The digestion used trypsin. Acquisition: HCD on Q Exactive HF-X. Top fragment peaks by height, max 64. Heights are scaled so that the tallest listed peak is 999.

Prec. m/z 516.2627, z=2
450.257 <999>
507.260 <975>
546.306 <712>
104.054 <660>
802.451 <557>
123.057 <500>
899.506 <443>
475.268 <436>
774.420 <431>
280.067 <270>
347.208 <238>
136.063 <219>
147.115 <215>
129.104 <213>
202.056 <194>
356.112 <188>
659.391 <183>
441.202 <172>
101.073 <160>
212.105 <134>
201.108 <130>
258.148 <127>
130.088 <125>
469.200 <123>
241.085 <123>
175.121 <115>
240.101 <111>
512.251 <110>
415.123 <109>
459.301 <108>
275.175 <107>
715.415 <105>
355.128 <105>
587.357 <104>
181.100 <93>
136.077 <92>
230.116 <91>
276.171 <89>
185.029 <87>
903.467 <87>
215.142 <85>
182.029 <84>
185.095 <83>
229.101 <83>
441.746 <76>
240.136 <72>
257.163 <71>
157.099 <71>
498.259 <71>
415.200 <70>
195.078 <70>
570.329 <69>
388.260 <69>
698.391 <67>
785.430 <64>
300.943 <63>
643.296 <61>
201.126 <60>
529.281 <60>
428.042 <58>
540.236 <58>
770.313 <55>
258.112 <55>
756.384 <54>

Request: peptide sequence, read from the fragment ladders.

For precursor m/z 516.2627 and charge 2+: neutral mass 1030.511 Da.

The y-ion series, read from the C-terminus, with a start of 19.018 (water plus a proton):
y1 175.121: +156.103 = R
y2 276.171: +101.050 = T
y3 347.208: +71.037 = A
y4 475.268: +128.060 = Q
y5 546.306: +71.038 = A
y6 659.391: +113.085 = L/I
y7 774.420: +115.029 = D
y8 903.467: +129.047 = E
Between the last y ion and the whole peptide (MH+): 128.05 = Q

With a calculated mass of 1030.504 Da, QEDLAQATR is the matched peptide. These steps cannot tell L from I.

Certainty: 90%
Peak labels:
| m/z | ion |
|---|---|
| 175.121 | y1 +R |
| 276.171 | y2 +T |
| 347.208 | y3 +A |
| 475.268 | y4 +Q |
| 546.306 | y5 +A |
| 659.391 | y6 +L |
| 774.420 | y7 +D |
| 903.467 | y8 +E |
| 258.112 | b2 +QE |
| 529.281 | y5-NH3 |
| 240.101 | b2-H2O |
| 241.085 | b2-NH3 |
| 355.128 | b3-H2O |
| 356.112 | b3-NH3 |
| 469.200 | b4-NH3 |
| 540.236 | b5-NH3 |
| 101.073 | a1 |
| 230.116 | a2 |
| 507.260 | p-H2O++ |